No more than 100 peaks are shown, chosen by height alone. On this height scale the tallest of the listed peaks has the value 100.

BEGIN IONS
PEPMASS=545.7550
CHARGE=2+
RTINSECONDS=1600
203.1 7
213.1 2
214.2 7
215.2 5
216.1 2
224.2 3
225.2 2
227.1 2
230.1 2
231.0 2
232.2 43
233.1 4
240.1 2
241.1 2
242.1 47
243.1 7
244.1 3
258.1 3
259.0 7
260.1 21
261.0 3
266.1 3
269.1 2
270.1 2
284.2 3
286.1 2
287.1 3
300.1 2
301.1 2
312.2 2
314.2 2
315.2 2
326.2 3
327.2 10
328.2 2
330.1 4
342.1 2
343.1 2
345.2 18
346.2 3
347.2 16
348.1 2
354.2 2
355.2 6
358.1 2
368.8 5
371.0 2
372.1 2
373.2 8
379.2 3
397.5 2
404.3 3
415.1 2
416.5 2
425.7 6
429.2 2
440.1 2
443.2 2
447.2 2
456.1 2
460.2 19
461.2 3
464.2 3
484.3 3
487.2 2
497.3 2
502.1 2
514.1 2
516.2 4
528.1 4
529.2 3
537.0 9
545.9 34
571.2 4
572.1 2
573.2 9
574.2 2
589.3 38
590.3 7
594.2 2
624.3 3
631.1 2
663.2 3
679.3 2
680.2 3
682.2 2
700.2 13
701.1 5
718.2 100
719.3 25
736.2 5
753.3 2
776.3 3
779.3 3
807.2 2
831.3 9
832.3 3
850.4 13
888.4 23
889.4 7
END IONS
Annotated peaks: [(232.2, "y2"), (347.2, "y3"), (460.2, "y4"), (589.3, "y5"), (718.2, "y6"), (888.4, "y8"), (203.1, "b2"), (260.1, "b3"), (373.2, "b4"), (502.1, "b5"), (443.2, "y4-NH3"), (242.1, "b3-H2O"), (355.2, "b4-H2O"), (484.3, "b5-H2O"), (345.2, "a4"), (831.3, "y7 or a8"), (537.0, "precursor-H2O 2+"), (461.2, "y4 isotope"), (590.3, "y5 isotope"), (719.3, "y6 isotope"), (889.4, "y8 isotope")]
Proposed peptide: DSGIEEIDGR (prob. 99%)
Theoretical neutral mass: 1089.4938 Da
Matched intensity: 60%
Organism: Bacillus subtilis
Precursor neutral mass: 1089.495 Da
Order taken from the database: D1-S2, G9-R10

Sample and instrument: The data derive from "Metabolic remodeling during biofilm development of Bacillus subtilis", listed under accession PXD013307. Sample: Bacillus subtilis subsp. subtilis NCIB 3610 = ATCC 6051 = DSM 10. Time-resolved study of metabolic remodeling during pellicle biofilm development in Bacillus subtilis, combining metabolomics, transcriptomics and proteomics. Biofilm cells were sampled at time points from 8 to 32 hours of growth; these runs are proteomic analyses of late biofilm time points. Sample details: strain: NCIB 3610; material: pellicle biofilm cells; time: 28 h. The proteins underwent trypsin digestion. The spectra were recorded with HCD fragmentation. Fragment masses are of low resolution, good to about 0.5 m/z.